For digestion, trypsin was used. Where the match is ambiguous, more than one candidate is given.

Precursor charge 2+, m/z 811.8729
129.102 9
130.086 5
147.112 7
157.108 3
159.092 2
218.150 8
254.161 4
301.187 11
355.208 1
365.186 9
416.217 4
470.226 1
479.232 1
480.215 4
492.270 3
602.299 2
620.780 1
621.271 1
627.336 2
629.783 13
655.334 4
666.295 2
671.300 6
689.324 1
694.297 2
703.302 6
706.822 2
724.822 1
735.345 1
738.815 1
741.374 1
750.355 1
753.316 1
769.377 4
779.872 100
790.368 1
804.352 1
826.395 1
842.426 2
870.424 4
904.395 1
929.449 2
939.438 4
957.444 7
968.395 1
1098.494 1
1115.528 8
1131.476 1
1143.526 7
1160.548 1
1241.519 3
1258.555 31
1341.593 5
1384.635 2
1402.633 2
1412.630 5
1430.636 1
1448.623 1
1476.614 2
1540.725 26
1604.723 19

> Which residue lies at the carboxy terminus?
It is lysine (K).

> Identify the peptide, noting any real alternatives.
  RPTHYNTSWDM[Oxidation]AK - very strong

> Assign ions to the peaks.
129.102	y1-H2O+
130.086	y1-NH3+
147.112	y1+
159.092	immonium W
218.150	y2+
254.161	b2+
301.187	y3-CH4SO+
355.208	b3+
365.186	y3+
416.217	y4-CH4SO+
470.226	b8-H2O++
479.232	b8++
480.215	y4+
492.270	b4+
620.780	b10-H2O++
621.271	b10-NH3++
627.336	a5+
629.783	b10++
655.334	b5+
666.295	y5+
689.324	y6-CH4SO+
694.297	b11-H2O++
703.302	b11++
724.822	y12-H2O++
738.815	b12++
741.374	a6+
753.316	y6+
769.377	b6+
779.872	precursor-CH4SO++
790.368	y7-CH4SO+
842.426	a7+
870.424	b7+
939.438	b8-H2O+
957.444	b8+
968.395	y8+
1131.476	y9+
1143.526	b9+
1241.519	b10-NH3+
1258.555	b10+
1341.593	b11-CH4SO+
1402.633	y12-CH4SO+
1412.630	b12-CH4SO+
1448.623	y12-H2O+
1476.614	b12+

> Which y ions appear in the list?
y1, y2, y3, y4, y5, y6, y8 and y9.

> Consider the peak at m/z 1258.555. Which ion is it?
m/z 1258.555 = b10+; the first 10 residues (RPTHYNTSWD), charge 1+.